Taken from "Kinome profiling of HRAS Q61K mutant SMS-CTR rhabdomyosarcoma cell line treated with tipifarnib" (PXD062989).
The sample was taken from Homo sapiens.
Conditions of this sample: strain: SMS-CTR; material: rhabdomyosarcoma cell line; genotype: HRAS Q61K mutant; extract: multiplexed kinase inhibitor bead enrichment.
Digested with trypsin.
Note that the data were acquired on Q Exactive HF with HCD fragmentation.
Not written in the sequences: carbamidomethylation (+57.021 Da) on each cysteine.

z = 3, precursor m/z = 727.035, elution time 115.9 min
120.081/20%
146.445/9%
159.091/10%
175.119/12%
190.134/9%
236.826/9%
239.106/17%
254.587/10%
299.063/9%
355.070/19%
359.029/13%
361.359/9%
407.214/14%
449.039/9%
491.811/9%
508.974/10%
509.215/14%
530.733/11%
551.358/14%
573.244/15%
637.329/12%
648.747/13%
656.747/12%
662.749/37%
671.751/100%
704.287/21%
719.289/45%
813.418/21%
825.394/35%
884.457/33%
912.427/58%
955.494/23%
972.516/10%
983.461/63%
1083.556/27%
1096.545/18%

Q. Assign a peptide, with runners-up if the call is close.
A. LPQLVDM(ox)AAQIASGMAYVER - 0.99

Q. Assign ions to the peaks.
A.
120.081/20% [?]
146.445/9% [?]
159.091/10% [?]
175.119/12% [y1]
190.134/9% [?]
236.826/9% [?]
239.106/17% [?]
254.587/10% [?]
299.063/9% [?]
355.070/19% [?]
359.029/13% [?]
361.359/9% [?]
407.214/14% [?]
449.039/9% [?]
491.811/9% [?]
508.974/10% [?]
509.215/14% [?]
530.733/11% [?]
551.358/14% [b5]
573.244/15% [?]
637.329/12% [y5]
648.747/13% [?]
656.747/12% [?]
662.749/37% [?]
671.751/100% [?]
704.287/21% [?]
719.289/45% [?]
813.418/21% [b7]
825.394/35% [y7]
884.457/33% [b8]
912.427/58% [y8]
955.494/23% [b9]
972.516/10% [?]
983.461/63% [y9]
1083.556/27% [b10]
1096.545/18% [y10]

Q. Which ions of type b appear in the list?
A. b5, b7, b8, b9 and b10.

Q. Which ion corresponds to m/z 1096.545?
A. The ion observed at m/z 1096.545 is y10. It represents the last 10 residues (IASGMAYVER), charge 1+.